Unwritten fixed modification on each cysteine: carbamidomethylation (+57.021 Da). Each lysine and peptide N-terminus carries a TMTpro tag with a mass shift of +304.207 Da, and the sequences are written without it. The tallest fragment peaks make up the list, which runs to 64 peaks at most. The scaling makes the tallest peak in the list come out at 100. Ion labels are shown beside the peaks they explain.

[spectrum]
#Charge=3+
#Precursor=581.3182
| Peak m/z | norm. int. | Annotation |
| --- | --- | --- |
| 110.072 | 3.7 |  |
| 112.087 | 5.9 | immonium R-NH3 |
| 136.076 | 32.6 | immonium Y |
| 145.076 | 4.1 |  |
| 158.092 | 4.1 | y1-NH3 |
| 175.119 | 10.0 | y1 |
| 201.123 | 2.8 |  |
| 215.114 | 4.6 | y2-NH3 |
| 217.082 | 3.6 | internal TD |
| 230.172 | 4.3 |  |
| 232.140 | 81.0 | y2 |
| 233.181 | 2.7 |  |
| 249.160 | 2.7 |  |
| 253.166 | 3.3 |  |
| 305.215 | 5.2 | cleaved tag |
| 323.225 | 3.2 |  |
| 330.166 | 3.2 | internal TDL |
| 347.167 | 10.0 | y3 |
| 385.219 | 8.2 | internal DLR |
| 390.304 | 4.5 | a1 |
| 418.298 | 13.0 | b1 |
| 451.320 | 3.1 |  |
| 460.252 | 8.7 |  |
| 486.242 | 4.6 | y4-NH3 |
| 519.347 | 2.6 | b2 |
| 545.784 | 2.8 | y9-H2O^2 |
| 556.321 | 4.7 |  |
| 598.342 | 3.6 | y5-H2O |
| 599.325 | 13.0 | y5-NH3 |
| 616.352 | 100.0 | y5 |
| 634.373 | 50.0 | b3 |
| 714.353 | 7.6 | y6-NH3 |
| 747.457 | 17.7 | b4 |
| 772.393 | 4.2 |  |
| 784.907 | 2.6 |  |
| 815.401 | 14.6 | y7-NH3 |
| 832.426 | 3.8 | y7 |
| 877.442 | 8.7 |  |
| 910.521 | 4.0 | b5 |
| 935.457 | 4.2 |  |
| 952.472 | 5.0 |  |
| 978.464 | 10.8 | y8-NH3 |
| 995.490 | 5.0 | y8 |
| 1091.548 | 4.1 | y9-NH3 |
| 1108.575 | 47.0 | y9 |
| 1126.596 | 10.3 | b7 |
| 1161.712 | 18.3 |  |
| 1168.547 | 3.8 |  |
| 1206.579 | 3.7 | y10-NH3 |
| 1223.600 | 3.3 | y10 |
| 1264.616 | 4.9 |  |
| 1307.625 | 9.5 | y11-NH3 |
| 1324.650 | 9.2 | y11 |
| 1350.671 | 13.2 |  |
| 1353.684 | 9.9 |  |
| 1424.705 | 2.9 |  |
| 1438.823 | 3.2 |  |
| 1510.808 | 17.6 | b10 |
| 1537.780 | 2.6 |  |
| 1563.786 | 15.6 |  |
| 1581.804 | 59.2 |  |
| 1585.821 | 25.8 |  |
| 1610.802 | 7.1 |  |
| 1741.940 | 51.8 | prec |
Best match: ITDLYTDLRDGR
P(correct): 99%
Chemical formula: C69[13C]7H125N19[15N]2O25
Calculated monoisotopic mass: 1740.9331 Da
Error: -0.2 ppm
Explained intensity: 71%
Backbone bonds with an ion: 9 of 11
Observed mass: 1740.933 Da
Stretches of unproven order: T6-D7, L8-R9

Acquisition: Sample species: Python bivittatus. The sample: material: heart ventricle tissue; mixed: pooled feeding timepoints (TMT multiplex). Digestion enzyme: trypsin. MS/MS acquired on Q Exactive HF-X. The software merged each recognised isotope cluster into one peak at charge 1.